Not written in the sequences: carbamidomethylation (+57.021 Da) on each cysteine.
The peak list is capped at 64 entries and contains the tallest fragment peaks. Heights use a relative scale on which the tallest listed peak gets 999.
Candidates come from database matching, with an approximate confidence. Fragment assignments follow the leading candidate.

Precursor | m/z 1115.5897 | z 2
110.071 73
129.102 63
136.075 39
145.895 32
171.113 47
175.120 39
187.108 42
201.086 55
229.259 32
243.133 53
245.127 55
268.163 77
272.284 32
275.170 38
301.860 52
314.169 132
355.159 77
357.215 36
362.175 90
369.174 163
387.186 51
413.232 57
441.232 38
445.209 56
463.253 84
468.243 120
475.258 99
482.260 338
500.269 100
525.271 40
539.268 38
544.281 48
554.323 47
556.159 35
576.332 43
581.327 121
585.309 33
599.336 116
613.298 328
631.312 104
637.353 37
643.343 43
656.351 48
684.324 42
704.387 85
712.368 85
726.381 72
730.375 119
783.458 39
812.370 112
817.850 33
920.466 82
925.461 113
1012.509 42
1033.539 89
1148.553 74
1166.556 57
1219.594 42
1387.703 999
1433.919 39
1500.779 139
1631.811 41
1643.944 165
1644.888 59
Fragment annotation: y(14)+ 1387.703, y(15)+ 1500.779, internal-AEL 314.169, b(6)-H2O+ 581.327, b(5)-H2O+ 468.243, b(7)+ 730.375, b(6)+ 599.336, y(10)+ 1033.539, y(7)+ 704.387, b(7)-H2O+ 712.368, y(5)+ 463.253, y(9)+ 920.466, internal-PAAD 355.159, b(3)-H2O+ 268.163, y(11)+ 1148.553, y(1)-H2O+ 129.102, internal-AELM 445.209, internal-AE 201.086, internal-EL 243.133, internal-SVAE 387.186, internal-VA 171.113, y(6)+ 576.332, y(12)+ 1219.594, b(2)+ 187.108, y(16)+ 1631.811, y(3)+ 275.170, b(4)+ 357.215
Match: VSVAELMIPAADISEQISTAGK, 99%
Mods: none
Formula: C96H164N24O34S
Theoretical neutral mass: 2229.1562 Da
Error: +3.9 ppm
Intensity explained: 51%
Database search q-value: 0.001
Precursor neutral mass: 2229.165 Da

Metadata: Protease: trypsin. Which instrument and fragmentation? Q Exactive and HCD.